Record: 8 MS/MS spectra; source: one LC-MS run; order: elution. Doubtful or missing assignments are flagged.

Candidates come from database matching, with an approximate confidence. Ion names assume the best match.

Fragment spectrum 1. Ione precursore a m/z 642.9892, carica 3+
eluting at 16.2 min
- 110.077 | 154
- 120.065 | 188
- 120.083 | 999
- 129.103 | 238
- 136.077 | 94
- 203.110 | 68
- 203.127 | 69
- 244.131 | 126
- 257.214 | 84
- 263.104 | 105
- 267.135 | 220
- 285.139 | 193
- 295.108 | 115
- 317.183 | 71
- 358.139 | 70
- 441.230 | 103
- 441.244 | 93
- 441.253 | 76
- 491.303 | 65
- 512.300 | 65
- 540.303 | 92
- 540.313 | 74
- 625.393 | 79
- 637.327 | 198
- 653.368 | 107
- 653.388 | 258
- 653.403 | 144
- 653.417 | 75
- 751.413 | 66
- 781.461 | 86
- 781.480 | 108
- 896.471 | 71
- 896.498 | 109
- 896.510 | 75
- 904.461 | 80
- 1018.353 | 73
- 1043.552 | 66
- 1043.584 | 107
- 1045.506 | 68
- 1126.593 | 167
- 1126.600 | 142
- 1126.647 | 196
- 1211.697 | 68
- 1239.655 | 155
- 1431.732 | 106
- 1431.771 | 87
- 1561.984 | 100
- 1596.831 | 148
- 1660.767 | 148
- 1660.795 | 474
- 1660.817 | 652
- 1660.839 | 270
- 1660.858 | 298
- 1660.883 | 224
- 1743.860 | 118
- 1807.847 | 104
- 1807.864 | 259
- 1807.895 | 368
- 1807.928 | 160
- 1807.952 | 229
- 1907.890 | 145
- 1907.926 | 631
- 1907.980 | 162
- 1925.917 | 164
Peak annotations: y1 (120.065) | y2 (267.135) | b2 (285.139) | b3 (441.230) | b4 (540.303) | b5 (653.388) | b6 (781.480) | b7 (896.510) | b8 (1043.584) | b11 (1431.771) | b14 (1660.817) | b15 (1807.895) | b15²⁺ (904.461) | b14-CH4SO (1596.831) | a5 (625.393) | Imm-F (120.083)
Ranking:
1. FHRVIKDFM[Oxidation]IQGGDFT 99%
Mass error: -0.0 ppm
Bond coverage: 10 of 15
Residues whose order the peaks leave open: F1-H2, M9-Q11, G12-D14

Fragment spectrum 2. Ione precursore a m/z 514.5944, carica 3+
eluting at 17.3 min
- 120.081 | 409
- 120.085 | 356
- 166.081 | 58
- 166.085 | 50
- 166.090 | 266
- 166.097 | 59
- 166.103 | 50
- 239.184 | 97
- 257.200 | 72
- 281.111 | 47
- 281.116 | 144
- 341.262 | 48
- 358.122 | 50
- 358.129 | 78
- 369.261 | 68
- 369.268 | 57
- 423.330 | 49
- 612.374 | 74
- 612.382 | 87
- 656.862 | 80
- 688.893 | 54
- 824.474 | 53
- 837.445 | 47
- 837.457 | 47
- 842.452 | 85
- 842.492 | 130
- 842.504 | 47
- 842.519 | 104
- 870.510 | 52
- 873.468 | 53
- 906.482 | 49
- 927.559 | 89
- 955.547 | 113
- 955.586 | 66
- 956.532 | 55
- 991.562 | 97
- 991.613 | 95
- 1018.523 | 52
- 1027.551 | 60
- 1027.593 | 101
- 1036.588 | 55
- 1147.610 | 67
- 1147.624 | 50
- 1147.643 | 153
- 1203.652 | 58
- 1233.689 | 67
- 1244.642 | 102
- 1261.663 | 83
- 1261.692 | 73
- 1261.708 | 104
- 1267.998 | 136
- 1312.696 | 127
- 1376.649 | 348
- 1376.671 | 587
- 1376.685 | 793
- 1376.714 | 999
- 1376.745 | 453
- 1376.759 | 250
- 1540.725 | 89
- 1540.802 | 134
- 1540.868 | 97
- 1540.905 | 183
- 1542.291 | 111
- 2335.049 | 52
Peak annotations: y1 (166.085) | y2 (281.111) | b3 (369.261) | b5 (612.382) | b7 (906.482) | b9 (1147.624) | b11 (1261.663) | b12 (1376.685) | b11-NH3 (1244.642) | b12-CH4SO (1312.696) | a3 (341.262) | Imm-F (120.081)
Ranking:
1. RVIKDFM[Oxidation]IQGGDF 98%
Mass error: -6.1 ppm
Bond coverage: 6 of 12
Residues whose order the peaks leave open: R1-I3, K4-D5, F6-M7, I8-Q9

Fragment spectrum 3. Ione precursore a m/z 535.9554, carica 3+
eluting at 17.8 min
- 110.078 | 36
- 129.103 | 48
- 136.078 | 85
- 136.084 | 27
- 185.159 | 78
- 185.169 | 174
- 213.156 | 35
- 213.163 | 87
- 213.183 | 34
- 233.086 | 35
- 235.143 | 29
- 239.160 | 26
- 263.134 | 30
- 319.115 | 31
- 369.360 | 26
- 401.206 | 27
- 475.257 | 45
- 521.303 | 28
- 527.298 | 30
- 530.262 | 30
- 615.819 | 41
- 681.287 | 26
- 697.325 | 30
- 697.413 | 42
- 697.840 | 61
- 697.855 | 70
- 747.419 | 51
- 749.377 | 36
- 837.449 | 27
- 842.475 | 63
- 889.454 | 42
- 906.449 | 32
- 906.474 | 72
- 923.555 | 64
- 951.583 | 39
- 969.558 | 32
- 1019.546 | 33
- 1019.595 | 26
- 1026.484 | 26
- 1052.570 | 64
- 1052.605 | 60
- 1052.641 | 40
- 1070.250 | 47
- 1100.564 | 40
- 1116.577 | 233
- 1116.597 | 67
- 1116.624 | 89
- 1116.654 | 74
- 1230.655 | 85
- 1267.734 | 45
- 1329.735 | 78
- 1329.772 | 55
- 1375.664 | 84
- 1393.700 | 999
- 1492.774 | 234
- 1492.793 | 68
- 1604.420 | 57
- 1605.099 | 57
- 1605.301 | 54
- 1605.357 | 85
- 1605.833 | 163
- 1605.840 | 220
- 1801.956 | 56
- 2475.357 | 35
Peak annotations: y7 (906.449) | y8 (1019.546) | y9 (1116.597) | y10 (1230.655) | y10²⁺ (615.819) | y11 (1393.700) | y12 (1492.774) | b2 (213.163) | y9-CH4SO (1052.605) | Imm-Y (136.078)
Ranking:
1. IVYNPLGRKVNWM[Oxidation] 65%
2. IVYNPLGRKVNW[Oxidation]M 10%
The fragments leave the site open.

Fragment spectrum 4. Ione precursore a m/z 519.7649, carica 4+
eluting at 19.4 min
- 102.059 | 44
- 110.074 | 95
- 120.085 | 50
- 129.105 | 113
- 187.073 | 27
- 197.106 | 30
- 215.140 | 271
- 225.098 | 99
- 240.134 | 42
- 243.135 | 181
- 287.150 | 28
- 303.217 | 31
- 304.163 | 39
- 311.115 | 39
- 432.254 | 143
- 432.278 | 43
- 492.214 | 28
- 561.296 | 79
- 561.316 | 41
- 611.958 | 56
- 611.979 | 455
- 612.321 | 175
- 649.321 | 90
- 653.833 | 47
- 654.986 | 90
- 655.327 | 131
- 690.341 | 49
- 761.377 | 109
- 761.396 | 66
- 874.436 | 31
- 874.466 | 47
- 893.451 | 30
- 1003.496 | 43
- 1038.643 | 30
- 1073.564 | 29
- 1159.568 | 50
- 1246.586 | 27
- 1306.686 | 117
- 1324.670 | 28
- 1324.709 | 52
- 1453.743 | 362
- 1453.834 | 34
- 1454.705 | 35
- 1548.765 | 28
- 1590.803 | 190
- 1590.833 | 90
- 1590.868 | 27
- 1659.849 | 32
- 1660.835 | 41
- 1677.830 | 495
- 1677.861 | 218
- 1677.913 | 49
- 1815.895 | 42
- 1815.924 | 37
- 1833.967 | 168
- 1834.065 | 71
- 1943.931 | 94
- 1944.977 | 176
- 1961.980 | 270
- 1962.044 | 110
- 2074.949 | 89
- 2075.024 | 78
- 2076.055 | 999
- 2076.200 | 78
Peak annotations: y2 (304.163) | y3 (432.254) | y4 (561.296) | y5 (690.341) | y6 (761.377) | y7 (874.466) | y8 (1003.496) | y10 (1306.686) | y10²⁺ (653.833) | y11 (1453.743) | y12 (1590.803) | y13 (1677.830) | y15³⁺ (611.979) | y16³⁺ (654.986) | b2 (243.135) | b9 (1073.564) | y13-H2O (1659.849) | y13-NH3 (1660.835) | y15-H2O (1815.924) | y16-H2O (1944.977) | a2 (215.140) | precursor (2076.055) | internal EG (187.073) | internal SH (225.098) | Imm-H (110.074)
Ranking:
1. LEGVSHFFRELAEEKRE 99%
Mass error: -6.3 ppm
Bond coverage: 13 of 16
Residues whose order the peaks leave open: G3-V4, F8-R9, R16-E17

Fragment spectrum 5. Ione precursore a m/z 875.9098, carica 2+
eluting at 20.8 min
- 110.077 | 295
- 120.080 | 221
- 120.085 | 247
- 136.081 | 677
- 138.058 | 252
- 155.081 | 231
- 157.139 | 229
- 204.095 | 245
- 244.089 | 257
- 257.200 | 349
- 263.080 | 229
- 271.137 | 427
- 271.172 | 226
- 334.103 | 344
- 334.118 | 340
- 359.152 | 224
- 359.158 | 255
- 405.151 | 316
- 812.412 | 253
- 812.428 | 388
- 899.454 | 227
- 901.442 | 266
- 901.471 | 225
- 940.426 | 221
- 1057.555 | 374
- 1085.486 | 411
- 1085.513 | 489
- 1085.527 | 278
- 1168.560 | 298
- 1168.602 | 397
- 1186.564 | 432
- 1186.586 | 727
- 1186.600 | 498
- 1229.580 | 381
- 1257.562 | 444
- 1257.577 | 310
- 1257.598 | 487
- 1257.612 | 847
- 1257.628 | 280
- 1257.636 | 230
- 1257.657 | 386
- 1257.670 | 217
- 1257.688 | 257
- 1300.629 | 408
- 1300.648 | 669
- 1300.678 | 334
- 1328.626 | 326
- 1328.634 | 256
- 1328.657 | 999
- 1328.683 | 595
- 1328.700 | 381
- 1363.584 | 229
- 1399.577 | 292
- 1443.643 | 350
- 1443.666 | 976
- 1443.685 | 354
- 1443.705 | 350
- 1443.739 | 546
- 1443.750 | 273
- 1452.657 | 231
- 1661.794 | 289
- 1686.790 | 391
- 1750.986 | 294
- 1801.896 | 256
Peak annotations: y13 (1452.657) | b7 (812.428) | b8 (899.454) | b9 (1085.527) | b10 (1186.586) | b11 (1257.628) | b12 (1328.657) | b13 (1443.685) | y4-CH4SO (359.158) | y4-H2O (405.151) | b10-H2O (1168.560) | a3 (271.172)
Ranking:
1. ALNEDLRSWTAADM[Oxidation]AA 99%
Mass error: +3.3 ppm
Bond coverage: 8 of 15
Residues whose order the peaks leave open: A1-N3, E4-R7, M14-A16

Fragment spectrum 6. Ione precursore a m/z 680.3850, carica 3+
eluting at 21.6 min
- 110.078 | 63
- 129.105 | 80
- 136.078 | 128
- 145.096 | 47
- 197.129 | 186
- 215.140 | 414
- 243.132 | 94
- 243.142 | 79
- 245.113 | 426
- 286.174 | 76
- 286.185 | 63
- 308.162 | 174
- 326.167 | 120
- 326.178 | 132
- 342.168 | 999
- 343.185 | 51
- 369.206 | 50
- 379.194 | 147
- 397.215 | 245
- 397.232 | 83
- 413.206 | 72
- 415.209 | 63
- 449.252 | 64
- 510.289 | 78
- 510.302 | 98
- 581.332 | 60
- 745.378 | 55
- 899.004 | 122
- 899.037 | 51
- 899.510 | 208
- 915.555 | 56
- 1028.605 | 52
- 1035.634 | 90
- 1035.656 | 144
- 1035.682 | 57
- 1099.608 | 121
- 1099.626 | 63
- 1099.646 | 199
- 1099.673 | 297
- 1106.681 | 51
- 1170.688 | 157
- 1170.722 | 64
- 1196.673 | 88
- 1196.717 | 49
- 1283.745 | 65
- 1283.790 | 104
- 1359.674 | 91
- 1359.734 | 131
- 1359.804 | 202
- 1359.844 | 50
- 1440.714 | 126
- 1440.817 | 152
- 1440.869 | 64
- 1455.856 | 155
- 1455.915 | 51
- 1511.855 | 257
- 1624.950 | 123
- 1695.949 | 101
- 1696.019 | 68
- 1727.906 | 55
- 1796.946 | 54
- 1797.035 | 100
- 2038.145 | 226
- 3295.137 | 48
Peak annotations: y2 (245.113) | y3 (342.168) | y4 (413.206) | y13 (1440.817) | y14 (1511.855) | y15 (1624.950) | y16 (1695.949) | y17 (1797.035) | y17²⁺ (899.004) | b2 (243.132) | b3-H2O (326.167) | b4-H2O (397.215) | b5-H2O (510.289) | b6-H2O (581.332) | a2 (215.140) | y17²⁺ 13C (899.510)
Ranking:
1. EITALAPSTM[Oxidation]KIKIIAPPE 90%
Mass error: -2.6 ppm
Bond coverage: 8 of 18
Residues whose order the peaks leave open: E1-I2, P7-I15, P18-E19

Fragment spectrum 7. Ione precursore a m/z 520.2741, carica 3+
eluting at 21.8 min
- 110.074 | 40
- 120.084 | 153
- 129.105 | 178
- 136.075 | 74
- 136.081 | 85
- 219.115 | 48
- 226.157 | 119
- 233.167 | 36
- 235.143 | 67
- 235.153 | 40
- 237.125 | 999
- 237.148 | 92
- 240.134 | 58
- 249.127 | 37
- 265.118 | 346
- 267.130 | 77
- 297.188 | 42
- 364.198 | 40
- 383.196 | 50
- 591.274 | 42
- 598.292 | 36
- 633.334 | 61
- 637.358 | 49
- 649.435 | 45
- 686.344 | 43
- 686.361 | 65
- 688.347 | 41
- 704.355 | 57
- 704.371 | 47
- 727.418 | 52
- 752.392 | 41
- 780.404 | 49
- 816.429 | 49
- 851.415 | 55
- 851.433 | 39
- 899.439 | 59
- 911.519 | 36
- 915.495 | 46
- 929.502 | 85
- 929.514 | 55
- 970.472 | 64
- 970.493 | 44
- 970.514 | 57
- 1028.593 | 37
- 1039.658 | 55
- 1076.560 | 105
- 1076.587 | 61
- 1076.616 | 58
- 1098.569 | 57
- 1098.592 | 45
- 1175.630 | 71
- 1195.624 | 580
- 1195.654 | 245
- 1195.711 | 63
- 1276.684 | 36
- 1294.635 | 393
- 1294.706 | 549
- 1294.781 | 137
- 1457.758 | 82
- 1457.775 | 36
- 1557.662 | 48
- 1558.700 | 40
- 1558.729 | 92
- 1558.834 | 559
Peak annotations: y2 (267.130) | y5 (637.358) | y6 (752.392) | y7 (899.439) | y8 (970.493) | y9 (1098.592) | y10 (1195.624) | y11 (1294.706) | y12 (1457.775) | b2 (265.118) | y2-H2O (249.127) | y11-H2O (1276.684) | a2 (237.125) | internal AF (219.115) | internal PK (226.157) | Imm-Y (136.075)
Ranking:
1. TYVPKAFDEKLFT 99%
Mass error: -4.8 ppm
Bond coverage: 9 of 12
Residues whose order the peaks leave open: E9-L11, F12-T13

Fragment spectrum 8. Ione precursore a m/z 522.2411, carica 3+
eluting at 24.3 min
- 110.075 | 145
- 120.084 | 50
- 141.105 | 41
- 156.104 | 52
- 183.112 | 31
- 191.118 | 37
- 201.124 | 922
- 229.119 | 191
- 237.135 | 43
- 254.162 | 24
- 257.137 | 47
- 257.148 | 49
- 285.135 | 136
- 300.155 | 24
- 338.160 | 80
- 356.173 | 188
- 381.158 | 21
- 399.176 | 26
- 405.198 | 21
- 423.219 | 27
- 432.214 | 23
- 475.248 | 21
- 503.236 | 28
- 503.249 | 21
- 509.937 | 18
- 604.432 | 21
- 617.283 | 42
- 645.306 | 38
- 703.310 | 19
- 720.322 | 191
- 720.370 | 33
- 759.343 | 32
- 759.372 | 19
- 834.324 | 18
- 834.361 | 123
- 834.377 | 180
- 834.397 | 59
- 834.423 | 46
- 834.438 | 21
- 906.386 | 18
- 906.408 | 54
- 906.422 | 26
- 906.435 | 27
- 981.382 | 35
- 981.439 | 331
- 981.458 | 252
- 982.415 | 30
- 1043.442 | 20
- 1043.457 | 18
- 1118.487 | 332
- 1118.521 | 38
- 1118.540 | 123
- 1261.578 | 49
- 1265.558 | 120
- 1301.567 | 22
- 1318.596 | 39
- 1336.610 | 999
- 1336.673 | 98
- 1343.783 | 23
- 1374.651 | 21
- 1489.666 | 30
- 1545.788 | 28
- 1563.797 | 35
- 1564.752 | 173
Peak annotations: y6 (720.322) | y7 (834.377) | y8 (981.439) | y9 (1118.487) | y10 (1265.558) | y11 (1336.610) | b2 (229.119) | b3 (300.155) | b11 (1374.651) | b12 (1489.666) | y6-NH3 (703.310) | y11-H2O (1318.596) | a2 (201.124) | internal PR (254.162) | internal FH-CO (257.137) | internal FH (285.135) | internal AFH (356.173) | internal HFN (399.176) | internal AFHF (503.236)
Ranking:
1. DIAFHFNPRFEDG 99%
Mass error: -5.9 ppm
Bond coverage: 8 of 12
Residues whose order the peaks leave open: D1-I2, P8-E11

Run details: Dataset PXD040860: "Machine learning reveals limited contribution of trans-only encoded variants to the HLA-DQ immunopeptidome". Source species: Homo sapiens. The sample: run type: fraction series; strain: IHW09072; material: HLA-homozygous B lymphoblastoid cells; medium: RPMI with 15% fetal bovine serum and sodium pyruvate; extract: HLA-DQ-bound peptides (SPVL3 antibody affinity eluate); fraction: RP-HPLC fraction 23. A protease was not used on the sample before the peptides were measured. Instrument | TripleTOF 5600.